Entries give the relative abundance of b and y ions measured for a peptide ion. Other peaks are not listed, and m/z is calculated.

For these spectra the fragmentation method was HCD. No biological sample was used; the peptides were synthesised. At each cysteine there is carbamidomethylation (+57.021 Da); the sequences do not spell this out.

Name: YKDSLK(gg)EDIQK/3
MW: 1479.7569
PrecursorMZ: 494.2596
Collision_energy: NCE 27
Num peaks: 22
147.113 280 y1
275.171 160 y2
292.166 190 b2
388.255 210 y3
407.193 110 b3
425.227 240 b6 2+
437.735 390 y6 2+
489.748 60 b7 2+
503.282 380 y4
537.793 80 y8 2+
547.262 130 b8 2+
595.307 230 y9 2+
603.804 60 b9 2+
607.309 300 b5
632.325 999 y5
659.354 549 y10 2+
667.833 60 b10 2+
849.446 70 b6
874.463 170 y6
987.547 20 y7
1093.516 60 b8
1206.600 40 b9

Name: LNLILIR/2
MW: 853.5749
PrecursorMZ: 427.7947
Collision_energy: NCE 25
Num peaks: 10
175.119 90 y1
228.134 759 b2
288.203 110 y2
314.231 20 y5 2+
341.218 240 b3
401.287 899 y3
454.302 40 b4
514.371 709 y4
627.455 999 y5
741.498 450 y6

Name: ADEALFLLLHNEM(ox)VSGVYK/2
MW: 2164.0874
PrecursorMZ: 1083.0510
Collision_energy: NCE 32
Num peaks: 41
147.113 320 y1
187.071 300 b2
310.176 999 y2
316.114 689 b3
387.151 929 b4
409.245 110 y3
466.266 320 y4
500.235 609 b5
553.298 420 y5
590.277 90 y10 2+
646.819 50 y11 2+
647.304 619 b6
652.366 130 y6
683.854 60 b12 2+
703.361 50 y12 2+
757.371 50 b13 2+
759.903 80 y13 2+
760.388 639 b7
799.402 90 y7
806.906 50 b14 2+
833.437 130 y14 2+
873.472 280 b8
878.932 20 b16 2+
889.979 70 y15 2+
925.498 30 y16 2+
928.444 80 y8
986.556 90 b9
990.019 30 y17 2+
1042.487 330 y9
1123.615 140 b10
1179.546 559 y10
1237.658 70 b11
1292.630 400 y11
1366.700 110 b12
1405.714 270 y12
1513.736 90 b13
1518.798 160 y13
1612.804 60 b14
1665.867 110 y14
1756.857 50 b16
1855.926 30 b17

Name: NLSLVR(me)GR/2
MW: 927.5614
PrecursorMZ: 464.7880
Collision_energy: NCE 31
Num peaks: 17
175.119 539 y1
228.134 999 b2
232.140 310 y2
251.166 50 y4 2+
307.708 130 y5 2+
315.166 240 b3
351.224 410 y6 2+
402.257 60 y3
407.767 709 y7 2+
428.250 200 b4
501.326 170 y4
527.319 50 b5
614.410 160 y5
697.436 80 b6
701.442 699 y6
754.457 220 b7
814.526 90 y7

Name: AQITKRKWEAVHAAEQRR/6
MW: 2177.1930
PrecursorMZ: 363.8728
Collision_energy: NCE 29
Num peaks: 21
175.119 250 y1
200.103 70 b2
230.143 470 y3 2+
289.823 380 y7 3+
294.664 40 y4 2+
322.846 20 y8 3+
330.183 310 y5 2+
346.525 50 y9 3+
365.701 999 y6 2+
434.231 629 y7 2+
459.279 30 y3
483.765 140 y8 2+
494.264 20 y12 3+
519.284 210 y9 2+
546.297 60 y13 3+
583.805 100 y10 2+
588.996 40 y14 3+
622.678 30 y15 3+
659.358 10 y5
676.845 40 y11 2+
730.395 10 y6

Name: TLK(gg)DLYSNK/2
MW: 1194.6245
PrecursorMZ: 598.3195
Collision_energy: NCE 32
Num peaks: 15
147.113 430 y1
215.139 280 b2
261.156 330 y2
348.188 390 y3
457.277 300 b3
491.254 210 y7 2+
511.251 300 y4
547.796 180 y8 2+
572.304 80 b4
624.335 320 y5
739.362 729 y6
848.451 60 b6
935.483 50 b7
981.500 999 y7
1094.584 60 y8